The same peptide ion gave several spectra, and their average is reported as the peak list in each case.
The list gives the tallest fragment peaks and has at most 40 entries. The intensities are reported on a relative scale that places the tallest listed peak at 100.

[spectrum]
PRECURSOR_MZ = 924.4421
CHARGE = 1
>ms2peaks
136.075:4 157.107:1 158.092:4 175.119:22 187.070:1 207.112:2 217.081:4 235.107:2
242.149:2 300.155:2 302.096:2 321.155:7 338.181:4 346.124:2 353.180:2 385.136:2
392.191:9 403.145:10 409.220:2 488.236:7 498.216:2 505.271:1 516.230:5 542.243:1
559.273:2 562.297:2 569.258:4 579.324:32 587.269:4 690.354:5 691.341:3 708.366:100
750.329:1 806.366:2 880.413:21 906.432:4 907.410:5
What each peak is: 175.119 y1, 338.181 y2, 409.220 y3, 579.324 y5, 708.366 y6, 217.081 b2, 346.124 b3, 403.145 b4, 516.230 b5, 587.269 b6, 750.329 b7, 157.107 y1-H2O, 505.271 y4-NH3, 562.297 y5-NH3, 690.354 y6-H2O, 691.341 y6-NH3, 806.366 y7-NH3, 385.136 b4-H2O, 498.216 b5-H2O, 569.258 b6-H2O, 488.236 a5, 559.273 a6, 906.432 precursor-H2O, 907.410 precursor-NH3, 187.070 int. EG, 207.112 int. AY-CO, 235.107 int. AY, 242.149 int. GIA, 300.155 int. EGI, 302.096 int. DEG, 136.075 immonium Y
Possible sequences:
1) TDEGIAYR: 0.99
Molecular formula: C39H61N11O15 | Monoisotopic mass: 923.4349 Da | Share of listed intensity explained: 84% | Source protein: Peroxiredoxin-2 (PRDX2, P32119) | Position in protein: 120-127 | Protein's organism: Homo sapiens

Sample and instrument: Source species: Homo sapiens. Fragmentation | HCD.